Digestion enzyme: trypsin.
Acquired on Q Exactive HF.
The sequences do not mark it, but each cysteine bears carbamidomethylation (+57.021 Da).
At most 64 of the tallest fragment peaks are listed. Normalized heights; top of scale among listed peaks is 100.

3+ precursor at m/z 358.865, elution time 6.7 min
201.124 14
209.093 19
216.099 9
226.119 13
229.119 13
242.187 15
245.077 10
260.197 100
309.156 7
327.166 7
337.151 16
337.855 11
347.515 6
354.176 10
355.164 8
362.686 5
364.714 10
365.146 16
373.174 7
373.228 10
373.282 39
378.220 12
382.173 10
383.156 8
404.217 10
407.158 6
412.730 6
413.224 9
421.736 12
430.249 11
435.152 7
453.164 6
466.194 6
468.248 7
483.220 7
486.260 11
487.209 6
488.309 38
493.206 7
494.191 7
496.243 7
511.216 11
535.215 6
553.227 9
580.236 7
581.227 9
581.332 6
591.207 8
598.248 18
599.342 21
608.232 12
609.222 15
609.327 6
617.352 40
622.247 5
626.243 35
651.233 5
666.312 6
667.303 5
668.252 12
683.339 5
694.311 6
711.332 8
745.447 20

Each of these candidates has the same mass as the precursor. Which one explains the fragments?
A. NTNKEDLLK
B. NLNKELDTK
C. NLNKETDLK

Option A: NTNKEDLLK.

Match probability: 99%
Identified fragments: 260.197 = y2, 617.352 = y5, 373.282 = y3, 488.309 = y4, 599.342 = y5-H2O, 745.447 = y6, 242.187 = y2-H2O, 421.736 = y7-NH3++, 430.249 = y7++, 486.260 = KEDL internal, 364.714 = y6-NH3++, 373.228 = y6++, 216.099 = b2, 355.164 = KED-H2O internal, 373.174 = KED internal